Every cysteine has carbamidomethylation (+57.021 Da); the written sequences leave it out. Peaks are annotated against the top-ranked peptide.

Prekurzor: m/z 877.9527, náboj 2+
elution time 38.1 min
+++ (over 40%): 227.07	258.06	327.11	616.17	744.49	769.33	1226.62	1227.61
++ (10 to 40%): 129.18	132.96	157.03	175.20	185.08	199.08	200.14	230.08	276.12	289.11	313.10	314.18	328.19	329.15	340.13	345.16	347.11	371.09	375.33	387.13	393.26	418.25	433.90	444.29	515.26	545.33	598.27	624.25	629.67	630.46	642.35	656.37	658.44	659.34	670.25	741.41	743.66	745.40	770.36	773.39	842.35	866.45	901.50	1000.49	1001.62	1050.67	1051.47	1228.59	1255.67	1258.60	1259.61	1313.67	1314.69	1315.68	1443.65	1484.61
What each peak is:
mz,ion
1226.62,y10
1227.61,y10 13C
901.50,y7
313.10,b3
1313.67,y11
658.44,y5
185.08,b2
175.20,y1
598.27,a6
773.39,y6
157.03,y1-18 or a2
545.33,y4
1000.49,y8
Matches:
#1 LAQESPEVQDLQLER | highly likely, 90%
PTMs: none; Molecular formula: C74H123N21O28; Theoretical neutral mass: 1753.8846 Da; Error: +3.5 ppm; Explained intensity: 26%; Cleavages seen: 10 of 14; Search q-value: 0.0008; Residues the ladder does not order: L1-A2, P6-E7, Q12-E14

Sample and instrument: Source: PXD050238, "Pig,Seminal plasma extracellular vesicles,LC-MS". Organism of origin: Sus scrofa domesticus. Sample details: strain: Yorkshire; material: seminal plasma extracellular vesicles; extract: ultracentrifugation-isolated vesicles, urea lysis, FASP trypsin digest. Digestion enzyme: trypsin. Fragmentation was carried out by HCD, with Orbitrap Fusion as the instrument. MS2 resolution: low (0.5 m/z tolerance).